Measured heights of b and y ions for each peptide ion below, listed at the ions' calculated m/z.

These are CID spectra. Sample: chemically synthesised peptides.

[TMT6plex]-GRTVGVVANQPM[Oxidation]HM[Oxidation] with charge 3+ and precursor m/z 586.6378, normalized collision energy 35
303.112	10	y2
450.148	10	y3
485.306	10	b8^2+
542.327	10	b9^2+
544.340	100	b3
547.200	10	y4
606.357	29	b10^2+
654.883	10	b11^2+
728.401	52	b12^2+
796.930	14	b13^2+

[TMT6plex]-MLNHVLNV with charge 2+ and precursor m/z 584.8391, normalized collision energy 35
232.129	3	y2
345.213	6	y3
363.202	32	b4^2+
404.737	2	y7^2+
412.736	56	b5^2+
444.282	2	y4
469.278	52	b6^2+
474.295	2	b2
526.300	100	b7^2+
588.338	3	b3
725.397	14	b4
824.465	24	b5
937.549	5	b6

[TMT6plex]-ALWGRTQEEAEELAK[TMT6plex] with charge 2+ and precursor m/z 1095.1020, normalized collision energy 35
376.276	85	y1
414.291	15	b2
447.313	24	y2
560.397	39	y3
586.325	15	b8^2+
600.371	12	b3
638.335	12	y9^2+
650.846	9	b9^2+
657.392	3	b4
686.365	6	b10^2+
688.859	9	y10^2+
689.440	36	y4
750.886	15	b11^2+
813.493	18	b5
815.407	79	b12^2+
818.482	45	y5
871.949	30	b13^2+
888.460	12	y13^2+
889.519	58	y6
907.468	36	b14^2+
914.541	12	b6
945.002	15	y14^2+
1018.562	100	y7
1042.599	15	b7
1147.604	9	y8
1171.642	61	b8
1275.663	12	y9
1300.685	48	b9
1371.722	9	b10
1376.711	18	y10
1500.764	42	b11
1589.833	12	y12
1629.807	55	b12
1742.891	24	b13
1775.913	3	y13
1813.928	61	b14
1888.997	3	y14

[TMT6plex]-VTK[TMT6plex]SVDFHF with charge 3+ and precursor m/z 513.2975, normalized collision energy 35
303.145	6	y2
430.286	1	b2
437.792	1	b4^2+
450.214	31	y3
487.326	3	b5^2+
544.839	100	b6^2+
605.327	2	y8^2+
618.374	53	b7^2+
686.903	5	b8^2+

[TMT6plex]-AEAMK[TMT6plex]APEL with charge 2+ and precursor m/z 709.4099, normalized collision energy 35
301.207	10	b1
358.197	7	y3
429.234	5	y4
430.250	24	b2
494.789	4	y7^2+
495.296	64	b5^2+
501.287	16	b3
530.815	76	b6^2+
559.310	1	y8^2+
579.341	7	b7^2+
632.328	16	b4
643.863	100	b8^2+
786.492	15	y5
917.533	12	y6
988.570	23	y7
989.585	19	b5
1060.623	17	b6
1117.612	12	y8

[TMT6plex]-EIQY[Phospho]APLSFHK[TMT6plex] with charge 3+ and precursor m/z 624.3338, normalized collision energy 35
257.171	61	y2^2+
330.705	29	y3^2+
359.213	10	b1
374.221	100	y4^2+
376.276	91	y1
430.763	5	y5^2+
472.297	11	b2
479.290	55	y6^2+
513.335	71	y2
514.808	30	y7^2+
600.355	31	b3
636.323	4	y8^2+
660.403	22	y3
700.352	3	y9^2+
747.435	38	y4
748.363	35	b10^2+
756.894	20	y10^2+
843.385	22	b4
860.519	7	y5
914.422	84	b5
957.572	13	y6
1011.475	2	b6
1028.609	3	y7
1124.559	53	b7
1211.591	2	b8
1358.660	2	b9